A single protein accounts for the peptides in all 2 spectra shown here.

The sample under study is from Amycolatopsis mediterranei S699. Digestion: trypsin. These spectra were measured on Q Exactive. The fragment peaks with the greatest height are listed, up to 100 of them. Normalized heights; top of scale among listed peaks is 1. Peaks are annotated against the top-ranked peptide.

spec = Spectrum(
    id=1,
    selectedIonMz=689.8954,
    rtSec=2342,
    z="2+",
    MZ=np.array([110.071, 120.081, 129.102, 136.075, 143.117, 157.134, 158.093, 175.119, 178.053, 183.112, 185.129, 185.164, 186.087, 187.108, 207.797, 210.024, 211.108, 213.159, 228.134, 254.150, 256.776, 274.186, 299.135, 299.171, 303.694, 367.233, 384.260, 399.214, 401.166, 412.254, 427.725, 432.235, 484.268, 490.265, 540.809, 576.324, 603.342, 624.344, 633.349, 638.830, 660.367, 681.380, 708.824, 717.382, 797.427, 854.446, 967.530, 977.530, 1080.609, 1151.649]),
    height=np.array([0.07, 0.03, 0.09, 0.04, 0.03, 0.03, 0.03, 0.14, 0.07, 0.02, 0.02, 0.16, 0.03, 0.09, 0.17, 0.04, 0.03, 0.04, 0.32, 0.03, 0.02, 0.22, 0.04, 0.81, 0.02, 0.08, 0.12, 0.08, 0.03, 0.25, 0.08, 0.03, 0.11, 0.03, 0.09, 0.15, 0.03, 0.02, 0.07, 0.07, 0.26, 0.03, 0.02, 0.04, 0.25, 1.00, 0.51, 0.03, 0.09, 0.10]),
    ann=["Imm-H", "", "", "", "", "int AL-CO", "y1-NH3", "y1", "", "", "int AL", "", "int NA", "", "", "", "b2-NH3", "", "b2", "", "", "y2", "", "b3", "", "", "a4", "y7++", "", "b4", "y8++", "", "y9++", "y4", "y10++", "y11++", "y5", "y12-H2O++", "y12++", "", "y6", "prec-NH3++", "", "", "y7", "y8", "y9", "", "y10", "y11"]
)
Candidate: LNALIGHGLSEVR
ID confidence: 99%

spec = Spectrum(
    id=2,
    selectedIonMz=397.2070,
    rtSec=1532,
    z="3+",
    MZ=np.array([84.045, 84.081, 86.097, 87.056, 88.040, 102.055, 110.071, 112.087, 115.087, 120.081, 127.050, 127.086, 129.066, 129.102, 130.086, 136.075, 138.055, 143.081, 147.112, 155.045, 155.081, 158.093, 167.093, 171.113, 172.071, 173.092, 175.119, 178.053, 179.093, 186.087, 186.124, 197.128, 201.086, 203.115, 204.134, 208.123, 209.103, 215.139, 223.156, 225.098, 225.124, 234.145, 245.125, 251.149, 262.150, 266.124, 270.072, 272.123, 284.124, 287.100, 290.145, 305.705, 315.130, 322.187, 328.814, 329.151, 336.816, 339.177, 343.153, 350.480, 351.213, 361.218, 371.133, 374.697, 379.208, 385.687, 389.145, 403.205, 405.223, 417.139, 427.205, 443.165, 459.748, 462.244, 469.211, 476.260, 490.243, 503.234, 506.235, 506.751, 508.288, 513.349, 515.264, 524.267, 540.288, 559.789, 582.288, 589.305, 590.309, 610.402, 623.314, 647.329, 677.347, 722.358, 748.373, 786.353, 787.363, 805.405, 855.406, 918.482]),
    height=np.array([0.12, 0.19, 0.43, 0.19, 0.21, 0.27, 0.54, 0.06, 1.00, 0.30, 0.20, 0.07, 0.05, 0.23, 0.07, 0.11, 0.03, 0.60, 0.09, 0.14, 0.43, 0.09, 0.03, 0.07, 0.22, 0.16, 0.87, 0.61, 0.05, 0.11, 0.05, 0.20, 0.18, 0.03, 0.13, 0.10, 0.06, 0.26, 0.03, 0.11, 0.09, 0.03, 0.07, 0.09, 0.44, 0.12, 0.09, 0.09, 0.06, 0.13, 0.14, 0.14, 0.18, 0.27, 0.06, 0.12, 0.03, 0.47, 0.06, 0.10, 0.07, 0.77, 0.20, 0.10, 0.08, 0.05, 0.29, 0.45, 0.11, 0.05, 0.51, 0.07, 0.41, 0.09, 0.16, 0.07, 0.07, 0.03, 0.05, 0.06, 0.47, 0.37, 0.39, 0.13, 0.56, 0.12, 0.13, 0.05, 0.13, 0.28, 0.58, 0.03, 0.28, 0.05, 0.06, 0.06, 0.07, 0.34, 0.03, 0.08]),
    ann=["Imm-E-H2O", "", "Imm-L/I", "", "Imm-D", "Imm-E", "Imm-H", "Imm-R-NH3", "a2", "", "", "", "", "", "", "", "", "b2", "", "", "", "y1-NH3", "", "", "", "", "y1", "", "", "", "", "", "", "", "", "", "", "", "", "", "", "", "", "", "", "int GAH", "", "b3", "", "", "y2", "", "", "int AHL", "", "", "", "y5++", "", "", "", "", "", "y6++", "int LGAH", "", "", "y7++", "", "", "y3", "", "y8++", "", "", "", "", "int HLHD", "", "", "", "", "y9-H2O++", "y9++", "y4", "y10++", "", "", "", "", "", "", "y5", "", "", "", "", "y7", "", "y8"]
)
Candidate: AAELGAHLHDR
ID confidence: 99%

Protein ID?
ornithine aminotransferase (RAM_13640, A0A9R0U821).

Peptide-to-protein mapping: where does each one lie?
AAELGAHLHDR (322-332), LNALIGHGLSEVR (333-345).

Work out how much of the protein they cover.
covered=24; length=410 residues; coverage=6%